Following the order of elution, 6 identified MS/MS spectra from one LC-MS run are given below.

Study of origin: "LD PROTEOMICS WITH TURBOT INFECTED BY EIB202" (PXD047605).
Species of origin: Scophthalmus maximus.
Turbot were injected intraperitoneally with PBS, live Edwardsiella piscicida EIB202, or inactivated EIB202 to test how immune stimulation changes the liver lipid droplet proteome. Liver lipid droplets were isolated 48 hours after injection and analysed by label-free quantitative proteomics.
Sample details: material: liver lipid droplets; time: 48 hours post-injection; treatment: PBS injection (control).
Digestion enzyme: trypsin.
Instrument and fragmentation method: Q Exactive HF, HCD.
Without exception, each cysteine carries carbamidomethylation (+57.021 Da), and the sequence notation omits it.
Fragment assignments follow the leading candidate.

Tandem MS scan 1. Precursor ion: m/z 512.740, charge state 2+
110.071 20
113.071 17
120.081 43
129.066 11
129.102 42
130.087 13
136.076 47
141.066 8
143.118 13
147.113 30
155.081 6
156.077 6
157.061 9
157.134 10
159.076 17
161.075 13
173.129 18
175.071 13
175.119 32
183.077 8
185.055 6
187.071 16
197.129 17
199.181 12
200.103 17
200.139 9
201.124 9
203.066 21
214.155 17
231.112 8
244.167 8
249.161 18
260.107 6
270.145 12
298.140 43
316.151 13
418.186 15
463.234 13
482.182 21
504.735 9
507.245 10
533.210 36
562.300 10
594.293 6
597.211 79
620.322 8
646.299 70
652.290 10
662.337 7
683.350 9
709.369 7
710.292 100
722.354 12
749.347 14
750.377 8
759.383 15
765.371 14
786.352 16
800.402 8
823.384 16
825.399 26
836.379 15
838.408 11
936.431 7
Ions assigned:
147.113 → y1
463.234 → y4
562.300 → y5
709.369 → y6
838.408 → y7
187.071 → b2
129.102 → y1-18
130.087 → y1-17
159.076 → a2
120.081 → F immonium
ID: GEEFVANMK 90%
Theoretical neutral mass: 1023.4695 Da
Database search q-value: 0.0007
Organism: Scophthalmus maximus

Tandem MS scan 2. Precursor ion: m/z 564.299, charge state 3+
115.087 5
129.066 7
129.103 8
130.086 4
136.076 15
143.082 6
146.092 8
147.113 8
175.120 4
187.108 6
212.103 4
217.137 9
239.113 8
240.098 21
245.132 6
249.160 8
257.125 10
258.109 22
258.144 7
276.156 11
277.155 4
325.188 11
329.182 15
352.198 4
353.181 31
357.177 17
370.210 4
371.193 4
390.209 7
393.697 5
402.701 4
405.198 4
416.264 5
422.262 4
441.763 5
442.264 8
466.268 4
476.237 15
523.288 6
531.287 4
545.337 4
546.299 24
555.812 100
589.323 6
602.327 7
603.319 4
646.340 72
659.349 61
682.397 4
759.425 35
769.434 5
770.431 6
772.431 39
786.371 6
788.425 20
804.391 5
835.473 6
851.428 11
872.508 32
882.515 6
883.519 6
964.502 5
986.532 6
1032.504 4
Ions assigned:
175.120 → y1
390.209 → y3
546.299 → y5
788.425 → y7
772.431 → y14^2
603.319 → b5
804.391 → b7
402.701 → b7^2
1032.504 → b9
786.371 → b7-18
393.697 → b7-18^2
ID: M(ox)KDLVNSVELGVSQR 90%
Theoretical neutral mass: 1689.8720 Da
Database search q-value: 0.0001
Likely co-fragmented peptide: QQLLGLAEEK, 2+, precursor 564.82. Ions: y1 147.113, b2 257.125, y2 276.156, b3 370.210, y3 405.198, y4 476.237, y5 589.323, y6 646.340, y7 759.425, y8 872.508

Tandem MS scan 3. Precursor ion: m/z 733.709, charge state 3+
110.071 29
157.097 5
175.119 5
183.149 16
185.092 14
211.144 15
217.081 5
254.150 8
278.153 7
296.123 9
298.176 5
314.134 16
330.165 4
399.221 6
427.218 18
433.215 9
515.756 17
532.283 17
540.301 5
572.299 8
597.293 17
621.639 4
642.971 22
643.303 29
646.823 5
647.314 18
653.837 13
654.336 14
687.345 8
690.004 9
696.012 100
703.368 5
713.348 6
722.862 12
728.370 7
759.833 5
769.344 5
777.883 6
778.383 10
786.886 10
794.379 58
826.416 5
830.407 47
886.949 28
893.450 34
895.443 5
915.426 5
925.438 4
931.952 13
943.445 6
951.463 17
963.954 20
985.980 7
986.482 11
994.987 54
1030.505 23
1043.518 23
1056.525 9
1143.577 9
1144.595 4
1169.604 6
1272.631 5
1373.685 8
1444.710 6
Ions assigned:
175.119 → y1
433.215 → y4
532.283 → y5
647.314 → y6
794.379 → y7
893.450 → y8
1030.505 → y9
515.756 → y9^2
572.299 → y10^2
1272.631 → y11
1373.685 → y12
687.345 → y12^2
1444.710 → y13
722.862 → y13^2
786.886 → y14^2
830.407 → y15^2
886.949 → y16^2
951.463 → y17^2
994.987 → y18^2
1043.518 → y19^2
696.012 → y19^3
211.144 → b2
298.176 → b3
427.218 → b4
540.301 → b5
1056.525 → b10
1169.604 → b11
653.837 → b12^2
703.368 → b13^2
777.883 → y14-18^2
778.383 → y14-17^2
985.980 → y18-18^2
986.482 → y18-17^2
183.149 → a2
399.221 → a4
157.097 → internal-PS-28
185.092 → internal-PS
217.081 → internal-SE
296.123 → internal-PSE-18
314.134 → internal-PSE
330.165 → internal-SEL
110.071 → H immonium
654.336 → b12^2 iso1
ID: IPSELSQATELHVFDVSGNR 99%
Theoretical neutral mass: 2198.0968 Da
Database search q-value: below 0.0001

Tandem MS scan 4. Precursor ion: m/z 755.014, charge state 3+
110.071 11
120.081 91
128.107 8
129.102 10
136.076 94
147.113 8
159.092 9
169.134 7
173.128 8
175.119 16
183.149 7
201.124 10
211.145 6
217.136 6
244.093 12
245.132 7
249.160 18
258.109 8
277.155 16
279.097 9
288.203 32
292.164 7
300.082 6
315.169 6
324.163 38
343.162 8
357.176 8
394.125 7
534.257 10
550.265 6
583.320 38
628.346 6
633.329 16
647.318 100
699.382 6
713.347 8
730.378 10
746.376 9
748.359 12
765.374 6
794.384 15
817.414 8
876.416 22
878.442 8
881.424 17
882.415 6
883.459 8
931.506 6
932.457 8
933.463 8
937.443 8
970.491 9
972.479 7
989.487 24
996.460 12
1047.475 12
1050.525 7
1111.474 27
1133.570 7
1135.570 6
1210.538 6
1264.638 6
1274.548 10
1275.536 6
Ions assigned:
175.119 → y1
288.203 → y2
550.265 → y4
647.318 → y5
324.163 → y5^2
794.384 → y6
881.424 → y7
996.460 → y8
1111.474 → y9
1274.548 → y10
277.155 → b2
534.257 → b4
633.329 → b5
748.359 → b6
876.416 → b7
989.487 → b8
583.320 → y5-64
292.164 → y5-64^2
1047.475 → y9-64
1210.538 → y10-64
972.479 → b8-17
249.160 → a2
244.093 → internal-DQ
258.109 → internal-EQ
279.097 → internal-YD
343.162 → internal-QVD
357.176 → internal-EQV
394.125 → internal-YDD
120.081 → F immonium
136.076 → Y immonium
ID: YLEQVDQLYDDSFPM(ox)DIR 99%
Theoretical neutral mass: 2262.0151 Da
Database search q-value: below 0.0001

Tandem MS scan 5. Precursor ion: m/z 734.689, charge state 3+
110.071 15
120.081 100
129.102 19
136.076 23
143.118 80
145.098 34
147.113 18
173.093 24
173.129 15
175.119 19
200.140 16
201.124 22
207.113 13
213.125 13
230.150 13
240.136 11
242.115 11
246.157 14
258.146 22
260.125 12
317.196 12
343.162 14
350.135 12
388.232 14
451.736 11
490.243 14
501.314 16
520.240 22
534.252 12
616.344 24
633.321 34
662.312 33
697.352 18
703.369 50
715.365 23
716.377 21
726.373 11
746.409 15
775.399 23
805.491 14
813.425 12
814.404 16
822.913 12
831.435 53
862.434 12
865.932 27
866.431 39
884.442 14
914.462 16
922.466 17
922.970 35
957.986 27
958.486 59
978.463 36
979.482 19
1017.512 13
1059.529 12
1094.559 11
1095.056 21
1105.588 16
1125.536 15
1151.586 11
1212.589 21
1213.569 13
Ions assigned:
175.119 → y1
246.157 → y2
317.196 → y3
388.232 → y4
501.314 → y5
616.344 → y6
703.369 → y7
831.435 → y8
978.463 → y9
1125.536 → y10
173.093 → b2
260.125 → b3
715.365 → b7
862.434 → b8
813.425 → y8-18
814.404 → y8-17
662.312 → y12-17^2
242.115 → b3-18
697.352 → b7-18
145.098 → a2
173.129 → internal-SI-28
201.124 → internal-SI
343.162 → internal-DQV
120.081 → F immonium
ID: TASIDQVFQSFM(ox)QSDLAAAR 99%
Theoretical neutral mass: 2201.0423 Da
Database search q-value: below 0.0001

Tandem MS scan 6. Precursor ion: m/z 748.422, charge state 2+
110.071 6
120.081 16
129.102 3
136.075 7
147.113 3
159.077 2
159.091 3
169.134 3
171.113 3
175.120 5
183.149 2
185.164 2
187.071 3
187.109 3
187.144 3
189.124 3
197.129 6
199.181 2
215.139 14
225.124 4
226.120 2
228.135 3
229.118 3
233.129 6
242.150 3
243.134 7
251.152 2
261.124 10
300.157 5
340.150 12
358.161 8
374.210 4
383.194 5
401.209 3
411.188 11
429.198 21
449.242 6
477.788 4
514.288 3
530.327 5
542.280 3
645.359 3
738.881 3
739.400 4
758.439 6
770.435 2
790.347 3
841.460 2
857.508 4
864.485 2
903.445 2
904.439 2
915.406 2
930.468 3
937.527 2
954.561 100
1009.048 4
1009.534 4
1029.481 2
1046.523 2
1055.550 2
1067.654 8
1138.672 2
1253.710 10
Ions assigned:
175.120 → y1
530.327 → y4
645.359 → y5
758.439 → y6
857.508 → y7
954.561 → y8
477.788 → y8^2
1067.654 → y9
1138.672 → y10
1253.710 → y11
243.134 → b2
358.161 → b3
429.198 → b4
542.280 → b5
937.527 → y8-17
225.124 → b2-18
340.150 → b3-18
411.188 → b4-18
215.139 → a2
514.288 → a5
159.077 → internal-DA-28
169.134 → internal-PV-28
187.071 → internal-DA
197.129 → internal-PV
229.118 → internal-ID
300.157 → internal-IDA
ID: EIDALPVLDELLR 99%
Theoretical neutral mass: 1494.8294 Da
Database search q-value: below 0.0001